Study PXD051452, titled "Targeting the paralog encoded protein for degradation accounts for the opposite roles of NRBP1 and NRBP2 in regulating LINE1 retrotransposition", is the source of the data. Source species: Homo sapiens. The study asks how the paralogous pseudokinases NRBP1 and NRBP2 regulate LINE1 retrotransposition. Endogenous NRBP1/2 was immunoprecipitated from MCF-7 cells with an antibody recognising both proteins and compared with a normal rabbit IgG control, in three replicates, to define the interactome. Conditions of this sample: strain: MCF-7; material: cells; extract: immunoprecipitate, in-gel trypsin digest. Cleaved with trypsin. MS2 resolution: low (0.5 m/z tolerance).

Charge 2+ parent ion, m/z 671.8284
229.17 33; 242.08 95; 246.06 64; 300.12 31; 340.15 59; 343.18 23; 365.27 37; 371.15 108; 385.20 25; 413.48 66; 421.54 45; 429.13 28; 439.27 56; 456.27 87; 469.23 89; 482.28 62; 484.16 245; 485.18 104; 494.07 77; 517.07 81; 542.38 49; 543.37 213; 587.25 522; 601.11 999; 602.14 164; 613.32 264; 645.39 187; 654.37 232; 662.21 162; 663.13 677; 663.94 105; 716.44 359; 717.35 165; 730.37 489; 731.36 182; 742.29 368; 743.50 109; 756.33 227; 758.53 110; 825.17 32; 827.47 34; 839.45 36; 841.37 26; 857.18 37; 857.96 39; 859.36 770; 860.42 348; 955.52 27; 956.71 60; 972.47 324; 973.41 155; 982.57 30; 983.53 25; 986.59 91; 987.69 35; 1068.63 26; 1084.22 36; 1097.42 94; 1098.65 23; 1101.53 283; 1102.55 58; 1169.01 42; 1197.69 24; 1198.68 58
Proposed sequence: AAVELEE[Methyl]PEDAR
Probability correct: 80%
Other contenders: AAVELEEPE[Methyl]DAR (10%)
The peaks do not settle the modification site.
From protein: Pre-mRNA-processing factor 6 (PRPF6, O94906) | Observed mass: 1341.642 Da
Ions assigned, assuming the first: y2-17 229.17 | b3 242.08 | y2 246.06 | b4 371.15 | a5 456.27 | b5 484.16 | b5 M+1 485.18 | y5 587.25 | y10^2 601.11 | b6 613.32 | p-18^2 663.13 | y6 730.37 | y6 M+1 731.36 | b7 756.33 | y7-18 841.37 | y7 859.36 | y7 M+1 860.42 | y8-17 955.52 | y8 972.47 | y8 M+1 973.41 | b9 982.57 | b10 1097.42 | y9 1101.53 | y9 M+1 1102.55